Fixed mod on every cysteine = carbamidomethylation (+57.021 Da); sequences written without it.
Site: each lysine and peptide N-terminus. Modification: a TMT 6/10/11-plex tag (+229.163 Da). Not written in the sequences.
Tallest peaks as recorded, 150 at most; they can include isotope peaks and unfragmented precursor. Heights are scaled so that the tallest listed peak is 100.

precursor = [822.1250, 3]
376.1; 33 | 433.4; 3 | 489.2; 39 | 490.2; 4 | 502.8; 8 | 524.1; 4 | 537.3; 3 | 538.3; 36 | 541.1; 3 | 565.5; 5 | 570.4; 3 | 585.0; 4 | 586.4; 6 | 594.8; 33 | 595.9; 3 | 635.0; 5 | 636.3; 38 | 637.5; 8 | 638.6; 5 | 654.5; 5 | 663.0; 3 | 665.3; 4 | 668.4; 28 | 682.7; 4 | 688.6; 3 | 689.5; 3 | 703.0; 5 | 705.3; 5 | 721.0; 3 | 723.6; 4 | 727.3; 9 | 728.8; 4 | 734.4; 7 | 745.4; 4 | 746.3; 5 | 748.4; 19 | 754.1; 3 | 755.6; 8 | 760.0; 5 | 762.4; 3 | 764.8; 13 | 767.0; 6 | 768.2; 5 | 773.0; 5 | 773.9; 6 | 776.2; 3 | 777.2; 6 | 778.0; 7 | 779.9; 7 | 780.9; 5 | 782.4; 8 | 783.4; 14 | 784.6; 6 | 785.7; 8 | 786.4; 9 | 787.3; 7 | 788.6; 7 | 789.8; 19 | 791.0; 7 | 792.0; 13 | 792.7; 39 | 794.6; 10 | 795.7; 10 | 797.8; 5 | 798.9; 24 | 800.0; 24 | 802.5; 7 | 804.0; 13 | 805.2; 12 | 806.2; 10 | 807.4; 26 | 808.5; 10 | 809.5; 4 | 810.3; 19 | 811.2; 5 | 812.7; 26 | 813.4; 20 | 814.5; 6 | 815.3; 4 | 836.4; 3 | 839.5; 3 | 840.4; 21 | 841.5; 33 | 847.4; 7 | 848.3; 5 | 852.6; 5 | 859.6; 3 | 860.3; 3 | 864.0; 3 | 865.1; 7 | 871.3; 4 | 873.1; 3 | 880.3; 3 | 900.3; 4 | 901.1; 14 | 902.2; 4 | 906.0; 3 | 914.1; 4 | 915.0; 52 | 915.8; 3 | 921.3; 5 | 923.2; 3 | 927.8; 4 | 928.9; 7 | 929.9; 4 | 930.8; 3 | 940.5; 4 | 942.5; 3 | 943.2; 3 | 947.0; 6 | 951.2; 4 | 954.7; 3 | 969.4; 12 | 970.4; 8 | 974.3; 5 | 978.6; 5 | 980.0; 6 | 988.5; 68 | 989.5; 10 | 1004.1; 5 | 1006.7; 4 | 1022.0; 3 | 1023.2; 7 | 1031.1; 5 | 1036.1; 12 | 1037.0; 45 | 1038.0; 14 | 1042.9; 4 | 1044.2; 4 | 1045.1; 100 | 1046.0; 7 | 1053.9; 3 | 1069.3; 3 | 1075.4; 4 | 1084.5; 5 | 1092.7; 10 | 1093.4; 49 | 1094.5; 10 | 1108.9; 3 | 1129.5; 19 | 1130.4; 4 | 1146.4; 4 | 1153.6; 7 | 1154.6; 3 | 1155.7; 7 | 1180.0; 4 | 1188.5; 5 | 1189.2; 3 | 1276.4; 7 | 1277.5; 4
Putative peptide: IHNAPELALFCEGFFLK
Probability: 0.99
Precursor error: +5.7 ppm
Intensity explained: 41%
Precursor neutral mass: 2463.353 Da
Order not shown by the fragments: I1-A4, E6-A8
Annotation: 376.1 -> y_1 | 489.2 -> y_2 | 490.2 -> y_2 isotope | 538.3 -> b_8++ | 594.8 -> b_9++ | 636.3 -> y_3 | 637.5 -> y_3 isotope | 665.3 -> b_4 | 668.4 -> b_10++ | 748.4 -> b_11++ | 762.4 -> b_5 | 783.4 -> y_4 | 804.0 -> b_12-H2O++ | 812.7 -> b_12++ | 840.4 -> y_5 | 841.5 -> b_13++ | 915.0 -> b_14++ | 969.4 -> y_6 | 970.4 -> y_6 isotope | 988.5 -> b_15++ | 1036.1 -> b_16-H2O++ | 1045.1 -> b_16++ | 1129.5 -> y_7 | 1130.4 -> y_7 isotope

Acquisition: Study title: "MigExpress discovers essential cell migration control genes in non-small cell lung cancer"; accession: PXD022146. This one is from Homo sapiens. Sample conditions: material: cultured cells (cell lysate); medium: RPMI with 10% FBS. The digest was prepared with trypsin. Acquisition details: instrument Orbitrap Fusion Lumos, fragmentation CID. Low-resolution MS/MS; allow 0.5 m/z on fragment masses.